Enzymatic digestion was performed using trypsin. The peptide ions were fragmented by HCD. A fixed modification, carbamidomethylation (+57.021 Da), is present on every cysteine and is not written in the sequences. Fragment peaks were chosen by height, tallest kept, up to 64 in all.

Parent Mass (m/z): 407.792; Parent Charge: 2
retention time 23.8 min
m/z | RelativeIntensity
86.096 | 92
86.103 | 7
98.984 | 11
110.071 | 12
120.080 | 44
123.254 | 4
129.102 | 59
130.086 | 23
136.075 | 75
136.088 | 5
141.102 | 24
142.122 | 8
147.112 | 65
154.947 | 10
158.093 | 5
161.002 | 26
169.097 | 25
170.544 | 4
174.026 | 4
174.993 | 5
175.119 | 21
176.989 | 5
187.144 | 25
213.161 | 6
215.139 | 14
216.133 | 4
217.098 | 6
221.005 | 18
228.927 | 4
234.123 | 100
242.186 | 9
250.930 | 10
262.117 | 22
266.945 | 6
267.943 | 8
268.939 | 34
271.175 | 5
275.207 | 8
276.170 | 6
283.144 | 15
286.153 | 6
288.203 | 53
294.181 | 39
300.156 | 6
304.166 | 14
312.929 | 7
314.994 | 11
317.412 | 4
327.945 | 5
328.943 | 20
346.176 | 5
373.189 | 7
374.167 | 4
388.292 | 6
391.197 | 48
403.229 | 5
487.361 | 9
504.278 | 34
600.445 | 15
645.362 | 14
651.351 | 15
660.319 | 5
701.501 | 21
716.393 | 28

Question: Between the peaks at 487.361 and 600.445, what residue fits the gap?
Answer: Observed 113.084, residue mass 113.084, matched to leucine or isoleucine (L/I).

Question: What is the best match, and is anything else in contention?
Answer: ITIVLKK 99%

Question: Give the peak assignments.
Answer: immonium L/I 86.096 | y1-H2O 129.102 | y1-NH3 130.086 | y1 147.112 | a2 187.144 | b2 215.139 | y2 275.207 | y3 388.292 | y4 487.361 | y5 600.445 | y6 701.501